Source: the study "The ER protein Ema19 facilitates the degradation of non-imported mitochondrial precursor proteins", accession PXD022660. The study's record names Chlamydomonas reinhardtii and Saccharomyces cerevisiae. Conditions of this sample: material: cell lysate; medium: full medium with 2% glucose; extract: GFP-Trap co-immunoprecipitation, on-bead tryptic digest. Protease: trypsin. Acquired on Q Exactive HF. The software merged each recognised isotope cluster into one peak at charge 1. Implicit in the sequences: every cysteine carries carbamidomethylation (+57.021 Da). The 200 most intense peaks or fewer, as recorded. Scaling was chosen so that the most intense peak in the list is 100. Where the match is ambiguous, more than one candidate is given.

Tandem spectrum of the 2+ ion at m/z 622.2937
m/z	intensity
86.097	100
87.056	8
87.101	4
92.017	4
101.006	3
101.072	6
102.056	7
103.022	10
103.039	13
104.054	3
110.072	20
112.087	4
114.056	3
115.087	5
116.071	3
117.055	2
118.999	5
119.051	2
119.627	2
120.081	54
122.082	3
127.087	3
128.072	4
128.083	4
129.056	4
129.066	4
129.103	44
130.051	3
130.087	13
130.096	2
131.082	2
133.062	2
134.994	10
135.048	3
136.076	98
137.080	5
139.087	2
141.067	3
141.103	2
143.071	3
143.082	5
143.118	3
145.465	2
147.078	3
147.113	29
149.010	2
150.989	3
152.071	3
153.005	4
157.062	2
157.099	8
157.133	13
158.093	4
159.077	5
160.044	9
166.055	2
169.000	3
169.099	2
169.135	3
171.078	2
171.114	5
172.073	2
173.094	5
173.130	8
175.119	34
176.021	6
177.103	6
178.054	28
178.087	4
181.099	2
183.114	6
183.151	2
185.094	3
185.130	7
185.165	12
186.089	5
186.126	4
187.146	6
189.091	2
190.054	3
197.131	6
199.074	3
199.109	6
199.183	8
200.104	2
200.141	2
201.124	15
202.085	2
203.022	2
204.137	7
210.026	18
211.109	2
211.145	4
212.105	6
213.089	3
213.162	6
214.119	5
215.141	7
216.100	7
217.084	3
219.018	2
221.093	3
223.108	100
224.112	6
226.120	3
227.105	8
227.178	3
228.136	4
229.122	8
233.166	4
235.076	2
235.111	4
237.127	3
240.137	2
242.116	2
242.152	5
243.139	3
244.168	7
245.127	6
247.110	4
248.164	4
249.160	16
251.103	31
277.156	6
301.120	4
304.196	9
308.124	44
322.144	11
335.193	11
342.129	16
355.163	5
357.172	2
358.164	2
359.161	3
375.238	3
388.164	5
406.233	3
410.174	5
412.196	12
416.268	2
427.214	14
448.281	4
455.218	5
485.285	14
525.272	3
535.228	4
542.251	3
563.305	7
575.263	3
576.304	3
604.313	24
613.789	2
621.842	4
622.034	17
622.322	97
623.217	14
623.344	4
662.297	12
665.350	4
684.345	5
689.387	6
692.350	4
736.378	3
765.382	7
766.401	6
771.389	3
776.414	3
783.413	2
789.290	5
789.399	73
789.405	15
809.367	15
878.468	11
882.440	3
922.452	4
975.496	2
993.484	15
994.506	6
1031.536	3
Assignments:
86.097,imm(L/I)
87.101,imm(L/I) M+1
102.056,imm(E)
120.081,imm(F)
129.103,y1-H2O
130.087,y1-NH3
136.076,imm(Y)
137.080,imm(Y) M+1
147.113,y1
173.130,int(IS-CO)
183.114,int(IS-H2O)
199.109,int(PE-CO)
201.124,int(IS)
221.093,int(YG)
223.108,a2
224.112,a2 M+1
227.105,int(PE)
245.127,int(FP)
248.164,y2
251.103,b2
308.124,b3
335.193,y3
342.129,int(PED)
358.164,int(EDI)
448.281,y4
563.305,y5
613.789,parent-NH3²⁺
692.350,y6
771.389,y7-H2O
789.399,y7
993.484,y9
Top candidate: SYGFPEDISTK (almost certain)
Calculated mass: 1242.5768 Da
Matched intensity: 44%
Cleavages seen: 9 of 10
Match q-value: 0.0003
Source protein: Trafficking protein particle complex II-specific subunit 130 (TRS130, Q03660)
Taxon: Saccharomyces cerevisiae